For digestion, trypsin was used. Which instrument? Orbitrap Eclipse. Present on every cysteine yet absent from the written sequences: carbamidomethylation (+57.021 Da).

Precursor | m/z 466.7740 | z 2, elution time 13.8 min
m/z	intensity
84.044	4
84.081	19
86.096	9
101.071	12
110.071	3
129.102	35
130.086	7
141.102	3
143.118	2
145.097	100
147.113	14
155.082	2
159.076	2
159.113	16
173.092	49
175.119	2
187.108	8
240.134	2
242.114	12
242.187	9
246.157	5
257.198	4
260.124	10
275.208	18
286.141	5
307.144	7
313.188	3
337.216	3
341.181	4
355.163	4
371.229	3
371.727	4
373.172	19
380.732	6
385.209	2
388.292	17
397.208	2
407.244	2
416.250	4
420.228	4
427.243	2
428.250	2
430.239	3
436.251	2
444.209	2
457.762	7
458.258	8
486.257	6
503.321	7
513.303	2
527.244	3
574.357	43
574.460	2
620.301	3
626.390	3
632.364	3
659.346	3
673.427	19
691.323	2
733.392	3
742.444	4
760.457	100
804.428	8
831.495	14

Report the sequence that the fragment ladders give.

Charge 2+ and m/z 466.7740 put the neutral mass of the precursor at 931.533 Da.

y series, read from the C-terminus, starting from water plus a proton (19.018):
y1 147.113: +128.095 = K
y2 275.208: +128.095 = K
y3 388.292: +113.084 = L/I
y4 503.321: +115.029 = D
y5 574.357: +71.036 = A
y6 673.427: +99.070 = V
y7 760.457: +87.030 = S
y8 831.495: +71.038 = A
Gap between the last y ion and the whole peptide (MH+): 101.05 = T

b series, N-terminal residue first, counted from a proton (1.007):
b2 173.092: +172.085 = possibly A + T (order not shown)
b3 260.124: +87.032 = S

Matched peptide: TASVADIKK. Calculated mass: 931.534 Da. Note that the steps do not separate L from I.

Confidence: 99%
Interpreted peaks: 84.081 (imm. K-NH3), 86.096 (imm. L/I), 129.102 (y1-H2O), 130.086 (y1-NH3), 145.097 (a2), 147.113 (y1), 155.082 (b2-H2O), 159.076 (int AS), 159.113 (int SV-CO), 173.092 (b2), 187.108 (int SV), 242.114 (b3-H2O), 242.187 (int IK), 257.198 (y2-H2O), 260.124 (b3), 275.208 (y2), 286.141 (int VAD), 337.216 (y6(2+)), 341.181 (b4-H2O), 371.727 (y7-H2O(2+)), 373.172 (int SVAD), 380.732 (y7(2+)), 385.209 (b8-NH3(2+)), 388.292 (y3), 407.244 (y8-H2O(2+)), 416.250 (y8(2+)), 428.250 (int ADIK), 458.258 (precursor-NH3(2+)), 503.321 (y4), 527.244 (b6-H2O), 574.357 (y5), 673.427 (y6), 742.444 (y7-H2O), 760.457 (y7), 831.495 (y8)
Probable co-eluting peptide: KGEVVICK/2 at m/z 466.77, with 307.144 (y2), 420.228 (y3), 513.303 (b5), 626.390 (b6), 804.428 (y7)